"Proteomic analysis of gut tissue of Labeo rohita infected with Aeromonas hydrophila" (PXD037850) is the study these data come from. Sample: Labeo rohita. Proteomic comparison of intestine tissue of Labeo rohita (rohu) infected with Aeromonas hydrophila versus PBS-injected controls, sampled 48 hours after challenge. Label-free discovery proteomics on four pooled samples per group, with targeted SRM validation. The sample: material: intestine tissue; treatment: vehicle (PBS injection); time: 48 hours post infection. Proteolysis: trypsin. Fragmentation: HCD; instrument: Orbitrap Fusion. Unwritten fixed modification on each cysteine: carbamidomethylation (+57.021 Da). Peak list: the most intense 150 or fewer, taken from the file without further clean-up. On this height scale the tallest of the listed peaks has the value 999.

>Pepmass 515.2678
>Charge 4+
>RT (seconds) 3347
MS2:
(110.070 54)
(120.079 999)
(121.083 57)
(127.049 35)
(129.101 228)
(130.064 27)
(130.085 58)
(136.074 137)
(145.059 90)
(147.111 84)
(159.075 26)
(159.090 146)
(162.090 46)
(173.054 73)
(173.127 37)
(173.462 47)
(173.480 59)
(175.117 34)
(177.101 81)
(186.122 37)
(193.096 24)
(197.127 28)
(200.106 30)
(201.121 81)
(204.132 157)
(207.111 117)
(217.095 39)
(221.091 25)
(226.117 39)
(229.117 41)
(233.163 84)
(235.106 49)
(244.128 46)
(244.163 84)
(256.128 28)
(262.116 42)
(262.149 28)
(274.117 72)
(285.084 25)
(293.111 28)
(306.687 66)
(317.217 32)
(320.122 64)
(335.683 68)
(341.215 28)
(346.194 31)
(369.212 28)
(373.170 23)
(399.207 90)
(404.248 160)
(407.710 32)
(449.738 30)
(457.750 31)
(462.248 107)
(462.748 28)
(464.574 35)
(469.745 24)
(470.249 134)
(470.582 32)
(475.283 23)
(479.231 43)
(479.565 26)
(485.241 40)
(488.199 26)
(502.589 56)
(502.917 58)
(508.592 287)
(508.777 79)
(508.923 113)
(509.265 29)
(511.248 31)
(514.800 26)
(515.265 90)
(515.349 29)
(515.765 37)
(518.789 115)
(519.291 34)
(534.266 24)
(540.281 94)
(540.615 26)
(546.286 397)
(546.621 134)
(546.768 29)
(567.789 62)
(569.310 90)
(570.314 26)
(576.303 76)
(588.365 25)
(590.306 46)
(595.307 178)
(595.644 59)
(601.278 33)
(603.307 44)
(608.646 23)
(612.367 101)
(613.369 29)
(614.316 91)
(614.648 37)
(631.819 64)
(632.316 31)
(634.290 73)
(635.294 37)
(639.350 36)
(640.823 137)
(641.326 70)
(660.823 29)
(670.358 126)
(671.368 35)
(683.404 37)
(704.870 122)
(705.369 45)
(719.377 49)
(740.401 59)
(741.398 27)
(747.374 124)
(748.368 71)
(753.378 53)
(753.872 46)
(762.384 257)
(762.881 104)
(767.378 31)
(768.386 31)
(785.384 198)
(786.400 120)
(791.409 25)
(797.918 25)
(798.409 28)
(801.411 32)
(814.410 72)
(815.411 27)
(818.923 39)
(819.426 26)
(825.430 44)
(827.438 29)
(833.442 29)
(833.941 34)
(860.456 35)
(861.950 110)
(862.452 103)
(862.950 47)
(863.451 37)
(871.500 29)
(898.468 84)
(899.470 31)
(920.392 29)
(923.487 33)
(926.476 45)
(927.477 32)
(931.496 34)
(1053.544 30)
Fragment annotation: 175.12: y1, 262.15: y2, 399.21: y3, 200.11: y3 2+, 569.31: y5, 670.36: y6, 335.68: y6 2+, 785.38: y7, 898.47: y8, 449.74: y8 2+, 797.92: y14 2+, 833.44: y15 2+, 861.95: y16 2+, 608.65: y17 3+, 235.11: b2, 767.38: y7-H2O, 534.27: y9-NH3 2+, 217.10: b2-H2O, 207.11: a2, 515.27: p 4+, 110.07: imm H, 120.08: imm F, 159.09: imm W, 121.08: imm F isotope, 570.31: y5 isotope, 671.37: y6 isotope, 833.94: y15 2+ isotope, 862.45: y16 2+ isotope, 862.95: y16 2+ 2nd isotope, 863.45: y16 2+ 3rd isotope, 899.47: y8 isotope
Peptide call: FSTGASRPGIWIDTGIHSR
Confidence in the match: confident, 99%
Monoisotopic mass: 2057.0443 Da
Intensity explained: 28%
Bond coverage: 11 of 18
Measured neutral mass: 2057.042 Da